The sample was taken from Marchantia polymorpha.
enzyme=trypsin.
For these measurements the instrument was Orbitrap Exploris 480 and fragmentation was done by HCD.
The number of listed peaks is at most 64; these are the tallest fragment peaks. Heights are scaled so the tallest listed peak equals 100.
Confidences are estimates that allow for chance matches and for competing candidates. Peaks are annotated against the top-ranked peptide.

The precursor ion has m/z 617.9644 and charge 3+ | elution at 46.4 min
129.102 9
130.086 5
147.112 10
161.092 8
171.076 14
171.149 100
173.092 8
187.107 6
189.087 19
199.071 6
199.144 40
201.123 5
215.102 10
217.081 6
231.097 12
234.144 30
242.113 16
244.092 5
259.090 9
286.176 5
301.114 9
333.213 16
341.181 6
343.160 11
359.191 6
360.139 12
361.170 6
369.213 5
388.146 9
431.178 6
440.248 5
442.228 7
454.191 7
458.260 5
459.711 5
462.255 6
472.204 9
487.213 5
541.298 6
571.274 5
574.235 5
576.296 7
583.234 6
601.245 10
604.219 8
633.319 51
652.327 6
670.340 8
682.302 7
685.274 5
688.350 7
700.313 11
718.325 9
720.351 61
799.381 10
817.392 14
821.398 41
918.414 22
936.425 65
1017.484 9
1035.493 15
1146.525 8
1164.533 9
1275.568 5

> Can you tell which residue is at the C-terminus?
Residue: lysine (K).

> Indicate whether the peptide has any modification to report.
The answer is no.

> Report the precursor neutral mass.
First m/z − 1.00728, then × 3: 1850.871 Da.

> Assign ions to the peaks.
129.102,y1-H2O
130.086,y1-NH3
147.112,y1
161.092,int. ST-CO
171.076,int. ST-H2O
171.149,a2
173.092,int. TA
187.107,int. VS
189.087,int. ST
199.071,int. DT-H2O
199.144,b2
215.102,int. VD
217.081,int. DT
231.097,int. TE
234.144,y2
244.092,int. NE
259.090,int. EE
286.176,b3
301.114,int. GNE
333.213,y3
343.160,int. NEV
359.191,int. VSTA
360.139,int. TEE
361.170,int. STAT
369.213,b4-H2O
388.146,int. SGNE
431.178,int. ATEE
440.248,b5-H2O
458.260,b5
459.711,y9-H2O²⁺
462.255,y4
541.298,b6-H2O
576.296,y5
633.319,y6
670.340,b7-H2O
688.350,b7
720.351,y7
799.381,b8-H2O
817.392,b8
821.398,y8
918.414,y9-H2O
936.425,y9
1017.484,y10-H2O
1035.493,y10
1146.525,y11-H2O
1164.533,y11
1275.568,y12-H2O

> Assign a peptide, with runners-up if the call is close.
VVSTATEEVDTSGNEVSK
Est. probability: 0.99
Also possible: none

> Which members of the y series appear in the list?
y1, y2, y3, y4, y5, y6, y7, y8, y9, y10 and y11.

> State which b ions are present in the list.
b2, b3, b5, b7 and b8.